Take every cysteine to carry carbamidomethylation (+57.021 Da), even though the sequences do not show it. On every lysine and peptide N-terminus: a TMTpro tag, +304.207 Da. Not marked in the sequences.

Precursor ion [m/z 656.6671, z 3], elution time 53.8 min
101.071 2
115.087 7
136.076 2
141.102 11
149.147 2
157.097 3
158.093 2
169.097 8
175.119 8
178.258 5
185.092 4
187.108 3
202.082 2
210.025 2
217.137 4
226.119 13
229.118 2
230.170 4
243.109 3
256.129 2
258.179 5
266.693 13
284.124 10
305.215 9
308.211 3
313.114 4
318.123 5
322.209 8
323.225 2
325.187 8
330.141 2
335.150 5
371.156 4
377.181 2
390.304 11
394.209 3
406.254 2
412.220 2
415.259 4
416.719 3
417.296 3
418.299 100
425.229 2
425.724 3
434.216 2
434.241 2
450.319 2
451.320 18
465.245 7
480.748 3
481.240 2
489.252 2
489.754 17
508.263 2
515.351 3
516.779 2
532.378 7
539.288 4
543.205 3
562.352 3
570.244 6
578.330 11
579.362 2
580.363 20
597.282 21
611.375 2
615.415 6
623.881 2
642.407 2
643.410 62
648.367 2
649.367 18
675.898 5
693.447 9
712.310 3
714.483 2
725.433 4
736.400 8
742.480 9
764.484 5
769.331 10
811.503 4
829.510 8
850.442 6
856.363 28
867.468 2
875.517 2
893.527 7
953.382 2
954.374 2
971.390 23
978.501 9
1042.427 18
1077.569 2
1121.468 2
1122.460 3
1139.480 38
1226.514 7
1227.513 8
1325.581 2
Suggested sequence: LPQVSPADSGDYVCR
P(correct): 0.99
Runners-up: none
Modifications: only the fixed ones
Formula: C78[13C]7H135N21[15N]2O28S
Theoretical neutral mass: 1966.9743 Da
Mass error: +2.6 ppm
Share of listed intensity explained: 63%
Backbone bonds with an ion: 14 of 14
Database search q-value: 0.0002
Protein match: Basement membrane-specific heparan sulfate proteoglycan core protein (Hspg2, E9PZ16)
Position in protein: 2103-2117
Organism: Mus musculus
Matched peaks:
Imm-Q 101.071
Imm-Y 136.076
PA-CO internal 141.102
SP-CO internal 157.097
y1-NH3 158.093
PA internal 169.097
y1 175.119
SP internal 185.092
VS internal 187.108
PQ internal 226.119
SPA internal 256.129
PAD internal 284.124
cleaved tag 305.215
y2-NH3 318.123
PQV internal 325.187
y2 335.150
SPAD internal 371.156
a1 390.304
PQVS internal 412.220
b1 418.299
y3 434.216
b2 515.351
PADSGD internal 543.205
y10²⁺ 570.244
y4 597.282
a3 615.415
b3 643.410
y5 712.310
a4 714.483
b4 742.480
y6 769.331
b5-H2O 811.503
b5 829.510
y7 856.363
y8-H2O 953.382
y8 971.390
y9 1042.427
y10-H2O 1121.468
y10-NH3 1122.460
y10 1139.480
y11 1226.514
y11 iso1 1227.513
y12 1325.581
Likely co-fragmented peptide: CIASNQVEALEK (3+, m/z 657.37): y1 451.320, b2 578.330, y2 580.363, b3 649.367, y3 693.447, b4 736.400, y4 764.484, b5 850.442, y5 893.527, b6 978.501, b7 1077.569

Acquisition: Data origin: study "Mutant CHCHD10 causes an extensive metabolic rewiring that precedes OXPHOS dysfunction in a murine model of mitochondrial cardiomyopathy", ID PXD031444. Sampled organism(s): Mus musculus. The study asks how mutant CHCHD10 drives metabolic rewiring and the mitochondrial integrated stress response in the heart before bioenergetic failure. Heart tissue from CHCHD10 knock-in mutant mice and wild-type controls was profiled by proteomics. Recorded for this sample: material: heart. Digested with trypsin. MS/MS on Orbitrap Fusion Lumos, fragmentation by HCD.